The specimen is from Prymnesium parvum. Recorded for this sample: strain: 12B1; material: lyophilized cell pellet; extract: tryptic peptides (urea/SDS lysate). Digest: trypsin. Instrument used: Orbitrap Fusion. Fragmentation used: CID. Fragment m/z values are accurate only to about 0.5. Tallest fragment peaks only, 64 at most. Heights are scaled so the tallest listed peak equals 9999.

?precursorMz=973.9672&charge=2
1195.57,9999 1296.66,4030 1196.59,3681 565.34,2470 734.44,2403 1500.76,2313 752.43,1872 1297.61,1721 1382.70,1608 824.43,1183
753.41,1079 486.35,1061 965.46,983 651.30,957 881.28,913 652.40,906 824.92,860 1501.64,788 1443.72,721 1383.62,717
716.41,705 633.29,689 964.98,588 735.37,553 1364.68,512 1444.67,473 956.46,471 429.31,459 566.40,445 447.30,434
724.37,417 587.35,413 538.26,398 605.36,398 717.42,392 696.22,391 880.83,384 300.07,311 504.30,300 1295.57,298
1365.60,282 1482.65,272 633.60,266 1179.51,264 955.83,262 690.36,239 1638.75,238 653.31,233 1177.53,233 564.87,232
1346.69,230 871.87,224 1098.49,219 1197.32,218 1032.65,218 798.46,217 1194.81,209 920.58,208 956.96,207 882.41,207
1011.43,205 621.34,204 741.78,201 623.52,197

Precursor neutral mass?
That works out to 1945.920 Da: (m/z − 1.00728) × 2.

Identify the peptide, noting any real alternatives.
SVLFGFTPSEETSPGTYK 0.99

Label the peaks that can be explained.
429.31 b_4-18
447.30 b_4
486.35 b_5-18
504.30 b_5
565.34 y_5
566.40 y_5 iso1
623.52 a_6
633.29 b_6-18
651.30 b_6
652.40 y_6
653.31 y_6 iso1
724.37 a_7
734.44 b_7-18
752.43 b_7
753.41 y_7
824.43 y_15^2
881.28 y_16^2
964.98 precursor-18^2
1011.43 y_9
1098.49 y_10
1177.53 y_11-18
1195.57 y_11
1196.59 y_11 iso1
1295.57 b_12
1296.66 y_12
1297.61 y_12 iso1
1364.68 b_13-18
1365.60 b_13-18 iso1
1382.70 b_13
1383.62 b_13 iso1
1443.72 y_13
1444.67 y_13 iso1
1482.65 y_14-18
1500.76 y_14
1501.64 y_14 iso1